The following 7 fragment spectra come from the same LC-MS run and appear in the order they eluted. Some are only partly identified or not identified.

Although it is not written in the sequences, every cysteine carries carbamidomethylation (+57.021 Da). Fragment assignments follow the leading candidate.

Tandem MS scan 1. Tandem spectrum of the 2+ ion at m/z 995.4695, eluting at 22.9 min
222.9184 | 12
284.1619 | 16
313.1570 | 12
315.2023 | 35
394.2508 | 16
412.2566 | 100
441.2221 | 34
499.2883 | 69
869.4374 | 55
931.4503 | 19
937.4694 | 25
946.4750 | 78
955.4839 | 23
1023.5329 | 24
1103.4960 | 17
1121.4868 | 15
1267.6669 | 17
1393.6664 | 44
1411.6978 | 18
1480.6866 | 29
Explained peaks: 315.2023 is y3 +PAK | 412.2566 is y4 +P | 499.2883 is y5 +S | 869.4374 is y9 | 1267.6669 is y13 | 1121.4868 is b10 | 441.2221 is b4-98 | 1023.5329 is b10-98 | 1103.4960 is b10-18 | 1393.6664 is b14-98 | 1480.6866 is b15-98 | 946.4750 is precursor-98^2+
Peptide candidates:
- RSS[Phospho]QPSPTTVPASDSPPAK - 55%
- RS[Phospho]SQPSPTTVPASDSPPAK - 30%
- RSSQPS[Phospho]PTTVPASDSPPAK - 5%
The site of the modification is ambiguous.
Protein: MAP7 domain-containing protein 1 (Map7d1, A2AJI0) | Residues: 113-131 | Species: Mus musculus | Neutral mass: 1988.924 Da

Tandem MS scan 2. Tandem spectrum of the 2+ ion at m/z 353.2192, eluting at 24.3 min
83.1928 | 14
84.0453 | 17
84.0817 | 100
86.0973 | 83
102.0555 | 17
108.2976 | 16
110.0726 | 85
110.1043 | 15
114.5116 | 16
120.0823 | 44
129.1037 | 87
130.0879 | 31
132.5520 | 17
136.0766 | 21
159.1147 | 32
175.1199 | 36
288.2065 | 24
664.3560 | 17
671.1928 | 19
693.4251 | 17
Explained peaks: nothing assigned
Peptide candidates: no confident match
Neutral mass: 704.424 Da

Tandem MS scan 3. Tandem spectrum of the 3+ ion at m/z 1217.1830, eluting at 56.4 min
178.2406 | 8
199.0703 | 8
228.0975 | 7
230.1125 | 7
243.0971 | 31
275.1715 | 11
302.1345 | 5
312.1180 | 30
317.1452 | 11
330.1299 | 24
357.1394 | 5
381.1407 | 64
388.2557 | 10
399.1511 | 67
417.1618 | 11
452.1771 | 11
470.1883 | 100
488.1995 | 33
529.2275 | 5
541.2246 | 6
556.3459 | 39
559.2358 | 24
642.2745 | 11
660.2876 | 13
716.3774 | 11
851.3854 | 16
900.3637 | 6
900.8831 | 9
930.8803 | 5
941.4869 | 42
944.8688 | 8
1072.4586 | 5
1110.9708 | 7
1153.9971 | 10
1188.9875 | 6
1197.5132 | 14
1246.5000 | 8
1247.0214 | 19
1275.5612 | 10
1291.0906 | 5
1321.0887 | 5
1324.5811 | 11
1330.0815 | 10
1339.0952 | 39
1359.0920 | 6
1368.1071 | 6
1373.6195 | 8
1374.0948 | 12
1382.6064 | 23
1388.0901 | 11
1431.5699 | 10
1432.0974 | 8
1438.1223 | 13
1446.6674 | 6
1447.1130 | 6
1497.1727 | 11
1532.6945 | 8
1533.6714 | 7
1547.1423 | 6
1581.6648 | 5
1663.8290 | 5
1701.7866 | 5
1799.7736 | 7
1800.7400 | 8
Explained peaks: 275.1715 is y3 +GAK | 388.2557 is y4 +L | 556.3459 is y6 +PA | 716.3774 is y7 +C | 941.4869 is y10 +PGA | 1663.8290 is y20-98 | 357.1394 is b4-18 | 1533.6714 is b17-98
Peptide candidates:
- AESSAATQS[Phospho]PSVSSSSSGAEPSALGGGGGS[Phospho]PGACPALGAK - 30%
- AESSAAT[Phospho]QSPSVSSSSSGAEPSALGGGGGS[Phospho]PGACPALGAK - 10%
- AESS[Phospho]AATQSPSVSSSSSGAEPSALGGGGGS[Phospho]PGACPALGAK - 5%
The site of the modification is ambiguous.
Neutral mass: 3648.527 Da

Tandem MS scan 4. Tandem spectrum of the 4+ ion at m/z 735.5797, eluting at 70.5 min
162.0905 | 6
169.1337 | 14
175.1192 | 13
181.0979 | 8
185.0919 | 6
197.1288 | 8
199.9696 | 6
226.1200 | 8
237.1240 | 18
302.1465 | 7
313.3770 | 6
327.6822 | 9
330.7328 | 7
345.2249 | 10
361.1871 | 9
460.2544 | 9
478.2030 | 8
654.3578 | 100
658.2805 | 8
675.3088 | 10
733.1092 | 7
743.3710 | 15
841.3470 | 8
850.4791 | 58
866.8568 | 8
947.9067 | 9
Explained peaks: 175.1192 is y1 +R | 345.2249 is y3 +AV | 460.2544 is y4 +D | 654.3578 is y6 +PP | 327.6822 is y6^2+ | 850.4791 is y8 +PV | 237.1240 is a2 | 169.1337 is PV-28 internal | 197.1288 is PV internal | 226.1200 is QP internal | 675.3088 is PTFSNQ internal
Peptide candidates:
- TYET[Phospho]PPPS[Phospho]PGLDPTFSNQPVPPDAVR - 20%
- T[Phospho]YETPPPS[Phospho]PGLDPTFSNQPVPPDAVR - 5%
- T[Phospho]YET[Phospho]PPPSPGLDPTFSNQPVPPDAVR - 5%
The site of the modification is ambiguous.
Neutral mass: 2938.290 Da

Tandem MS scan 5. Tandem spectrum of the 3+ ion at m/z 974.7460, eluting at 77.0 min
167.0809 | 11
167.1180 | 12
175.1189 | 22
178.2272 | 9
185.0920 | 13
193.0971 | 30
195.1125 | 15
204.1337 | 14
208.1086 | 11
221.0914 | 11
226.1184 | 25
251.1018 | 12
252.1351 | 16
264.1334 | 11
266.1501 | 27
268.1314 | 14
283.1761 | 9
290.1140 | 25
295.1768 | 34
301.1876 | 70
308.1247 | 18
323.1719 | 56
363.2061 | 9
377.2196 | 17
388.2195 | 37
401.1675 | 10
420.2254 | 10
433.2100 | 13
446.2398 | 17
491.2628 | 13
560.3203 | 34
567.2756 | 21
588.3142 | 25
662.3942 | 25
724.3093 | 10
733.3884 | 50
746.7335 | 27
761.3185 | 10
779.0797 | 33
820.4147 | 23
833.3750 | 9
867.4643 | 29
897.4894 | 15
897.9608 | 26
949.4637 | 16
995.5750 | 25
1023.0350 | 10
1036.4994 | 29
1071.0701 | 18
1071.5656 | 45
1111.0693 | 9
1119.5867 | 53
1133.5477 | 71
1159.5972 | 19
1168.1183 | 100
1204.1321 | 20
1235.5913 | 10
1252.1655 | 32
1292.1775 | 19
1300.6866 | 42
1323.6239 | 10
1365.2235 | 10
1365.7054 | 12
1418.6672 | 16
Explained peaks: 204.1337 is y2 +GK | 301.1876 is y3 +P | 388.2195 is y4 +S | 733.3884 is y7 +PTF | 820.4147 is y8 +S | 949.4637 is y9 +E | 1036.4994 is y10 +S | 1133.5477 is y11 +P | 567.2756 is y11^2+ | 1418.6672 is y14 +PST | 221.0914 is b2 +GY | 308.1247 is b3 +S | 283.1761 is y3-18 | 897.9608 is y18-98^2+ | 290.1140 is b3-18 | 193.0971 is a2 | 401.1675 is PSES internal | 433.2100 is SPTF internal
Peptide candidates:
- GYSYFTGSS[Phospho]PPLS[Phospho]PSTPSESPTFSPGK - 40%
- GYSYFT[Phospho]GSSPPLS[Phospho]PSTPSESPTFSPGK - 10%
- GYSYFTGS[Phospho]SPPLS[Phospho]PSTPSESPTFSPGK - 10%
- GYSYFT[Phospho]GSS[Phospho]PPLSPSTPSESPTFSPGK - 5%
The site of the modification is ambiguous.
Neutral mass: 2921.216 Da

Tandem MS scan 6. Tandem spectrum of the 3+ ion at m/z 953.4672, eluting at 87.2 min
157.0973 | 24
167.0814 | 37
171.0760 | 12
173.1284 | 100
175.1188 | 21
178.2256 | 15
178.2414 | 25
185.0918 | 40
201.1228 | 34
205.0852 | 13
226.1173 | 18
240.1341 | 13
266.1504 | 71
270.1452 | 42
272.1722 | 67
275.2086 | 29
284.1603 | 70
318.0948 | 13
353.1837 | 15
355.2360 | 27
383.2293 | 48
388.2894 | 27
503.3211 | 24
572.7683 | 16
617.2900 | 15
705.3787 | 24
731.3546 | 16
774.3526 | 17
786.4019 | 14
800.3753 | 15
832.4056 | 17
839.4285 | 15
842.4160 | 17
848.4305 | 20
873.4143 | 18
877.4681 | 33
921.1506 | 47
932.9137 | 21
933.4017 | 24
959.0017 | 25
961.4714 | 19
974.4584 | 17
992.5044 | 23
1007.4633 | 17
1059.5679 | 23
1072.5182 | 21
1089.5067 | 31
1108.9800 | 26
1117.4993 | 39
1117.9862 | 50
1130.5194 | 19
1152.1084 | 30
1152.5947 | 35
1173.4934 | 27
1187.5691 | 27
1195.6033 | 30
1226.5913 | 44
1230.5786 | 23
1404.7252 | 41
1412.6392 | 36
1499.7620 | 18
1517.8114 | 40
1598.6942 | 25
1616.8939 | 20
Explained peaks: 275.2086 is y2 +KK | 388.2894 is y3 +I | 503.3211 is y4 +D | 705.3787 is y6 +SD | 877.4681 is y8 +AT | 1404.7252 is y13 | 1517.8114 is y14 +L | 1616.8939 is y15 +V | 959.0017 is y17^2+ +YH | 1152.1084 is y21^2+ | 1195.6033 is y22^2+ +S | 201.1228 is b2 +SL | 270.1452 is b3-98 | 1007.4633 is b10-98 | 572.7683 is b11-98^2+ | 173.1284 is a2 | 318.0948 is SDD internal
Peptide candidates:
- SLS[Phospho]TSGESLYHVLGLDKNATSDDIKK - 65%
- S[Phospho]LSTSGESLYHVLGLDKNATSDDIKK - 10%
- SLST[Phospho]SGESLYHVLGLDKNATSDDIKK - 10%
- SLSTS[Phospho]GESLYHVLGLDKNATSDDIKK - 5%
The site of the modification is ambiguous.
Protein: DnaJ homolog subfamily C member 5 (Dnajc5, P60904) | Residues: 8-33 | Species: Mus musculus | Neutral mass: 2857.380 Da

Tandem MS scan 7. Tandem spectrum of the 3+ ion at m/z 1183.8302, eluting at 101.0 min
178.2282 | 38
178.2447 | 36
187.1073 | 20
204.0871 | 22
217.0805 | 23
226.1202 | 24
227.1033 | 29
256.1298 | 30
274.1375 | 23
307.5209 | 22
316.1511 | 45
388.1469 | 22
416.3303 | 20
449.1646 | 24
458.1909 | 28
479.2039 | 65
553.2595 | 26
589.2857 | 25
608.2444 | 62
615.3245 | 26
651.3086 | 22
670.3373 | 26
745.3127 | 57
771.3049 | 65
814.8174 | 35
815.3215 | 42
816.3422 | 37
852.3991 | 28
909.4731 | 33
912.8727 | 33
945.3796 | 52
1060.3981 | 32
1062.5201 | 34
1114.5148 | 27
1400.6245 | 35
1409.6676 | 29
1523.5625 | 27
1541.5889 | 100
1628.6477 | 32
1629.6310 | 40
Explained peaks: 479.2039 is y4 | 608.2444 is y5 +E | 745.3127 is y6 +H | 816.3422 is y7 +A | 945.3796 is y8 +E | 1060.3981 is y9 +D | 274.1375 is b3 +SSV | 589.2857 is b6 +SDL | 1541.5889 is y14-98 | 771.3049 is y14-98^2+ | 1628.6477 is y15-98 | 814.8174 is y15-98^2+ | 256.1298 is b3-18 | 458.1909 is b5-18 | 670.3373 is b7-18 | 187.1073 is SV internal | 217.0805 is SE internal | 316.1511 is SDL internal | 815.3215 is y15-98^2+ isotope
Peptide candidates:
- SSVSDLVNSLTSEM[Oxidation]LMLSPGS[Phospho]EEDEAHEGCSR - 90%
Mods: oxidation on M14 and phosphorylation on S21 | Protein: Synaptotagmin-7 (Syt7, Q9R0N7) | Residues: 102-133 | Species: Mus musculus | Neutral mass: 3548.469 Da

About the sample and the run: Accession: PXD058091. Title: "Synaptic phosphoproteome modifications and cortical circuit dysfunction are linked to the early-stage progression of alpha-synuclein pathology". Organism: Mus musculus. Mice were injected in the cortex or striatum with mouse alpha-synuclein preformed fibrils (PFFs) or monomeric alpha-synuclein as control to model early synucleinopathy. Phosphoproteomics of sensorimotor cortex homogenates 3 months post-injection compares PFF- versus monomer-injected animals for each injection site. Proteins were digested with trypsin. The instrument was Orbitrap Fusion Lumos, and the fragmentation method was HCD.